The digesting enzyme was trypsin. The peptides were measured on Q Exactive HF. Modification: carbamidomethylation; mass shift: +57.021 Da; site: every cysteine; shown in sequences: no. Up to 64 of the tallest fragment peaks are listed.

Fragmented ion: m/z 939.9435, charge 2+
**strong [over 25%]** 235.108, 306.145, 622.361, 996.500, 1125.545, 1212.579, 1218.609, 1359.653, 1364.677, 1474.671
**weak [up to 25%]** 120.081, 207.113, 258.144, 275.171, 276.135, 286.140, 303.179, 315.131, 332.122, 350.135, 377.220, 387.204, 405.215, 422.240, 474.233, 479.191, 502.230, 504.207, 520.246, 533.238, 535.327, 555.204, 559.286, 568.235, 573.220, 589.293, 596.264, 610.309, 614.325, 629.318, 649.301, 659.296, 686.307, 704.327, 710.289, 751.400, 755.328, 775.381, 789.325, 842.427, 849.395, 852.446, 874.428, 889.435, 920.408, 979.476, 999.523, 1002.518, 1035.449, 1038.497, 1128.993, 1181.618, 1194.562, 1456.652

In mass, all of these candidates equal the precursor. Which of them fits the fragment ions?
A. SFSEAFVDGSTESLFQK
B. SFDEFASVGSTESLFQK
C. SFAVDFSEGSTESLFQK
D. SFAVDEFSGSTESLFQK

Best fit: C
Tally of matched b and y ions: 8 for A, 9 for B, 15 for C and 13 for D.

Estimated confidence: high
Identified fragments:
mz,ion
275.171,y2
422.240,y3
535.327,y4
622.361,y5
751.400,y6
852.446,y7
996.500,y9
1125.545,y10
1212.579,y11
1359.653,y12
1474.671,y13
235.108,b2
306.145,b3
405.215,b4
520.246,b5
258.144,y2-NH3
979.476,y9-NH3
1194.562,y11-H2O
1456.652,y13-H2O
387.204,b4-H2O
502.230,b5-H2O
649.301,b6-H2O
207.113,a2
377.220,a4
276.135,int(FQ)
286.140,int(AVD)
332.122,int(DFS-H2O)
350.135,int(DFS)
120.081,Imm-F
Likely interfering peptide: EGDPLFSQLNSVADVER, 2+, precursor 938.46. Ions: y5 589.293, y8 889.435, y9 1002.518, y12 1364.677